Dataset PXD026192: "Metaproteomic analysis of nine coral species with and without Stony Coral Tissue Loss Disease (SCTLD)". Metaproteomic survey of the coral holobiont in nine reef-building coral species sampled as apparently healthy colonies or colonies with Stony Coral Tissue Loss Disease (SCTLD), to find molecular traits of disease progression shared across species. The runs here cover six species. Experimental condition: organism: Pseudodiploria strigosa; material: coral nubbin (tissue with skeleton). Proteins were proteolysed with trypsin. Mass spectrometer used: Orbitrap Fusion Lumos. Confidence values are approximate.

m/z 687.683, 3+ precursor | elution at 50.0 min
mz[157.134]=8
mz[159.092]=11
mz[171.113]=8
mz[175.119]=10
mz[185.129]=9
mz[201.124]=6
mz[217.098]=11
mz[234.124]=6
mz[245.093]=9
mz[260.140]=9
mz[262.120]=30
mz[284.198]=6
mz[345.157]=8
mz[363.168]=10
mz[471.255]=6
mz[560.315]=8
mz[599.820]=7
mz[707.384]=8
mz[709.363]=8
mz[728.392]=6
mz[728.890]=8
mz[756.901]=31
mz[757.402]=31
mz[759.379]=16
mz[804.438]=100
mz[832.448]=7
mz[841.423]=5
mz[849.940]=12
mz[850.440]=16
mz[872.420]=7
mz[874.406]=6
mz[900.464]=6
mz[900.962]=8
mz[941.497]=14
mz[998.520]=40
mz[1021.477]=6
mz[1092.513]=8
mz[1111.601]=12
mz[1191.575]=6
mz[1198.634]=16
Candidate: FNTWGGSLSIGHPFGATGVR
Conf.: almost certain, 99%
Calculated mass: 2060.0228 Da | Matched intensity: 80% | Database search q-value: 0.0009 | Residues whose order the peaks leave open: F1-N2, G6-L8, G15-V19
Peak identities:
- 159.092: immonium W
- 171.113: int IG
- 175.119: y1
- 201.124: int SL
- 234.124: a2
- 245.093: b2-NH3
- 262.120: b2
- 345.157: b3-H2O
- 363.168: b3
- 471.255: y9(2+)
- 560.315: y6
- 599.820: y12(2+)
- 707.384: y7
- 728.392: y15(2+)
- 728.890: y15(2+) isotope
- 756.901: y16(2+)
- 757.402: y16(2+) isotope
- 804.438: y8
- 841.423: y17-NH3(2+)
- 849.940: y17(2+)
- 850.440: y17(2+) isotope
- 900.464: y18(2+)
- 900.962: y18(2+) isotope
- 941.497: y9
- 998.520: y10
- 1111.601: y11
- 1198.634: y12